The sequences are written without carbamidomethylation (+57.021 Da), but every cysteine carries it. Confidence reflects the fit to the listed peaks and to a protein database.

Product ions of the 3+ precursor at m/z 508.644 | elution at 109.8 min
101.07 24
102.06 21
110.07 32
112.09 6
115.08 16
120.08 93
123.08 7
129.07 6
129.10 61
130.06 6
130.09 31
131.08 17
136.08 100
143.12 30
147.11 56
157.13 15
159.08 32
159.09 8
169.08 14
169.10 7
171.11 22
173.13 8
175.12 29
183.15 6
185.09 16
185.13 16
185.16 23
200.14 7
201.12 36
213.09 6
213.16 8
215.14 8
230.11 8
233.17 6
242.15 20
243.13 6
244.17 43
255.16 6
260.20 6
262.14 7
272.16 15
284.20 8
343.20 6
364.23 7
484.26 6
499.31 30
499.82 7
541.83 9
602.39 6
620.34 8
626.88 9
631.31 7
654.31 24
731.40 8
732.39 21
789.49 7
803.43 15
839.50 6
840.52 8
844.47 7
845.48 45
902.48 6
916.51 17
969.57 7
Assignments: 147.11 y1 +K | 244.17 y2 +P | 840.52 y7 | 969.57 y8 +E | 541.83 y9++ +L | 626.88 y11++ +AV | 159.08 b2 +TG | 272.16 b3 +L | 343.20 b4 +A | 129.10 y1-H2O | 130.09 y1-NH3 | 131.08 a2 | 242.15 int GLA | 284.20 int LAV | 101.07 immonium Q | 102.06 immonium E
Leading candidate: TGLAVLELQNKLPK
Posterior probability: 0.99
Modified residues: none
Cleavages seen: 8 of 13
From protein: Protein strawberry notch homolog 1 (SBNO1, A3KN83)
Taxon: Homo sapiens
Order taken from the database: T1-G2, L8-L12

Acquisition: Taxonomy: Homo sapiens. Conditions of this sample: strain: primary erythroid progenitor (CFU-E) cells; material: whole cell lysate; clinical group: healthy donor; treatment: unstimulated, growth factor deprived; method: label-free LC-MS/MS, Q Exactive. The protein sample was treated with trypsin for digestion. Which fragmentation method? HCD.